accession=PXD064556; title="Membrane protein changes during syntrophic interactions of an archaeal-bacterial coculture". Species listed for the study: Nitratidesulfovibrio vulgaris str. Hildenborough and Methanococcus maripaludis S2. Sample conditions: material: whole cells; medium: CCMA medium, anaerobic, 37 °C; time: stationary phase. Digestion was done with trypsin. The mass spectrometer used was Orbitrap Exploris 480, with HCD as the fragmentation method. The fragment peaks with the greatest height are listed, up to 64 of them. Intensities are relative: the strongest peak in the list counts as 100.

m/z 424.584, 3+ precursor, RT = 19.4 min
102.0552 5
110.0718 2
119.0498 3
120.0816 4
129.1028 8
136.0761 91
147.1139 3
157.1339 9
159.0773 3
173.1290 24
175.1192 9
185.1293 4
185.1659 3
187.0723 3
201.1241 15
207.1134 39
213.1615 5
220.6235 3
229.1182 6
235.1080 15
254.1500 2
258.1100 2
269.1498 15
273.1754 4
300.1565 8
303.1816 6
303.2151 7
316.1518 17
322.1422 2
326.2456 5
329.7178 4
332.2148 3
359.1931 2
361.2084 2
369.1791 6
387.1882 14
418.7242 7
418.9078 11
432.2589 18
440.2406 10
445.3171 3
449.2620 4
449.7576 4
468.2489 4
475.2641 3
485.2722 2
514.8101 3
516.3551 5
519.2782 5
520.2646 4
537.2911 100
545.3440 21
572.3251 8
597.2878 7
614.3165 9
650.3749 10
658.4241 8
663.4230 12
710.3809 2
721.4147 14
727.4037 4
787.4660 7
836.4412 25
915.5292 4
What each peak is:
- y1 +R, 175.1192
- y2 +K, 303.2151
- y3 +E, 432.2589
- y4 +L, 545.3440
- y4²⁺, 273.1754
- y5 +L, 658.4241
- y5²⁺, 329.7178
- y6 +E, 787.4660
- y7 +Q, 915.5292
- y8²⁺ +I, 514.8101
- y9²⁺ +D, 572.3251
- b4, 485.2722
- b5 +E, 614.3165
- b6 +L, 727.4037
- y7-H2O²⁺, 449.2620
- y7-NH3²⁺, 449.7576
- b4-NH3, 468.2489
- b5-NH3, 597.2878
- b6-NH3, 710.3809
- prec-NH3³⁺, 418.9078
- imm(E), 102.0552
First choice: KDIQELLEKR
Estimated confidence: very high, 99%
Competing matches: -
Backbone bonds with an ion: 9 of 9
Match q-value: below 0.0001
Protein match: GTPase Era (era, Q72G11)
Taxon: Nitratidesulfovibrio vulgaris
Stretches of unproven order: none
Looks chimeric with: YASLDALPHGAR (3+, m/z 424.22): b2 235.1080, b3 322.1422, y4 440.2406, y5 537.2911, y6 650.3749, y7 721.4147, y8 836.4412